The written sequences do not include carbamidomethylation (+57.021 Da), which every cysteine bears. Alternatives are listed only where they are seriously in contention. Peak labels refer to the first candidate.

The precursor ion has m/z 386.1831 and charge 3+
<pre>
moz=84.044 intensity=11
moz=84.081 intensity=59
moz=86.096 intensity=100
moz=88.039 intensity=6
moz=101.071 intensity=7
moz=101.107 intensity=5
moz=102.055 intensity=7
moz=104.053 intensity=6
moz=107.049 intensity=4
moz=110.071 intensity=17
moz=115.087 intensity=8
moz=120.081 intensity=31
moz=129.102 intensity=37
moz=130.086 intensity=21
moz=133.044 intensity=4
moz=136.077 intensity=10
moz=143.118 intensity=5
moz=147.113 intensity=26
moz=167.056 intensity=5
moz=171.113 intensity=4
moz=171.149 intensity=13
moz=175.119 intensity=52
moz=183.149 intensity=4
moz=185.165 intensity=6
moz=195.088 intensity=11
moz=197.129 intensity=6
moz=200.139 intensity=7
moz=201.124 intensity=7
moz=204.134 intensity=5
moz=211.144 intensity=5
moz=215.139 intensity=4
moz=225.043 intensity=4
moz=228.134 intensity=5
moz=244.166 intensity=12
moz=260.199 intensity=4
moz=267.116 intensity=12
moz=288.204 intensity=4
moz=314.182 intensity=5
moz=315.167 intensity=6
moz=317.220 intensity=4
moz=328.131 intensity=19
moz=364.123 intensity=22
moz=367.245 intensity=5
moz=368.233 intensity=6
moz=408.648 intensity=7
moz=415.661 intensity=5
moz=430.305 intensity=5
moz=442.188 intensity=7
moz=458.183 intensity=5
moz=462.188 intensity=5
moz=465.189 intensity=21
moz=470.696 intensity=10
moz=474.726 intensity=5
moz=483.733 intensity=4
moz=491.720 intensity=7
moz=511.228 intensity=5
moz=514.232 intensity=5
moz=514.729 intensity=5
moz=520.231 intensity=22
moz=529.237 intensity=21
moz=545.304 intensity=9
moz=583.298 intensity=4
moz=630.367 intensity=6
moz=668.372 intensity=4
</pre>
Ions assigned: 147.113 (y1 +K) | 260.199 (y2 +L) | 317.220 (y3 +G) | 430.305 (y4 +L) | 529.237 (y9++) | 129.102 (y1-H2O) | 130.086 (y1-NH3) | 470.696 (y8-H2O++) | 520.231 (y9-H2O++) | 171.149 (a2) | 84.044 (immonium Q-NH3) | 84.081 (immonium K-NH3) | 86.096 (immonium L/I) | 101.071 (immonium Q) | 101.107 (immonium K) | 133.044 (immonium C(cam))
Best candidate: VVQCSDLGLK, carrying a calcium ion in place of two protons (+37.947 Da) at an undetermined site
Probability: 90%
From protein: Biglycan (BGN, P21810) | Species: Homo sapiens | Precursor neutral mass: 1155.527 Da

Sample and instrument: The sample was prepared from Homo sapiens. The sample: material: aortic valve leaflet; extract: 4 M guanidine hydrochloride extract (core matrisome), deglycosylated. Enzymatic digestion was performed using trypsin. Mass spectrometer Q Exactive HF, fragmentation HCD.